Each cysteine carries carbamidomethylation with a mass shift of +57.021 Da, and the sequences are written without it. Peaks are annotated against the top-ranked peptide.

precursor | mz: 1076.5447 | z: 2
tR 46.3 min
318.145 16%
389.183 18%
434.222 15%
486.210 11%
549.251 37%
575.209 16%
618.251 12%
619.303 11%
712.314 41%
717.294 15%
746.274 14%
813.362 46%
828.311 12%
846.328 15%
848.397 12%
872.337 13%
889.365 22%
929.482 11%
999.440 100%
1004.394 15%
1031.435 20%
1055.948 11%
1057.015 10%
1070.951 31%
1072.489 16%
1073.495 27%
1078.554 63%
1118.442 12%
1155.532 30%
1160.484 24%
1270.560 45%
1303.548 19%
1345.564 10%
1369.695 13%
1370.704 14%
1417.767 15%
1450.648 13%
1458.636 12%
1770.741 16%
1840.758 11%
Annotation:
619.30  y7
1417.77  y14
848.40  b8
717.29  b7-H2O
1155.53  b11-NH3
Assignment: SSTTQTEINLPFITADASGAK
Est. probability: 60%
Precursor neutral mass: 2151.075 Da

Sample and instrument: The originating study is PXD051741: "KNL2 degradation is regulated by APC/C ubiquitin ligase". Species sampled: Arabidopsis thaliana. The sample: extract: IgG bead affinity purification, in-gel tryptic digest. Digestion: trypsin. These spectra were measured on maXis.